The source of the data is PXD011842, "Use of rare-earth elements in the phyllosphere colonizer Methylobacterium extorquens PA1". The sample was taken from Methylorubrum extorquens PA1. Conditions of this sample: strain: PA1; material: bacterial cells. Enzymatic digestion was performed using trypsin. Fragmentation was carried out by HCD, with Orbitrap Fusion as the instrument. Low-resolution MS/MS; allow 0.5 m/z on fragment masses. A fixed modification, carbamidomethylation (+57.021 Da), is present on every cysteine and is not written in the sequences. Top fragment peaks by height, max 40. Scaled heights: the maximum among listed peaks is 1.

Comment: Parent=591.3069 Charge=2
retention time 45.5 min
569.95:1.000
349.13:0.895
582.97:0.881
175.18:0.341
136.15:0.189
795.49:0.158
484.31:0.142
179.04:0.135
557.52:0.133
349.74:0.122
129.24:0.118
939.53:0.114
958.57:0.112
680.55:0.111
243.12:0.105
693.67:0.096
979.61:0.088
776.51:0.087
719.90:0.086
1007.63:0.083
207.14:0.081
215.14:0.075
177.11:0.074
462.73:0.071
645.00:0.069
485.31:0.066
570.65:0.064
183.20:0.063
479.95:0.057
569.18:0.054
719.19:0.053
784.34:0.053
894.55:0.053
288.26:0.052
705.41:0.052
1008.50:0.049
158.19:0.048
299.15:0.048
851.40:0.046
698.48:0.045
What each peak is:
- 175.18: y1
- 288.26: y2
- 484.31: y4
- 349.13: y6^2
- 207.14: b1
- 698.48: b5
- 795.49: b6
- 894.55: b7
- 1007.63: b8
- 158.19: y1-NH3
- 958.57: y8-NH3
- 179.04: a1
- 979.61: a8
- 680.55: y6-NH3 or b5-H2O
- 136.15: immonium Y
- 1008.50: b8+i
Sequence: [Carbamyl]-YYDGRPVIR
ID confidence: very likely
Alternative assignments: n/a
Mods: carbamylation on the N-terminus | Theoretical neutral mass: 1180.5989 Da | Bond coverage: 6 of 8 | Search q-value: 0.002 | Protein match: Small ribosomal subunit protein uS8 (rpsH, A0A1S1PAI5) | Protein positions: 66-74 | Neutral mass: 1180.599 Da | Stretches of unproven order: Y2-D3, G4-R5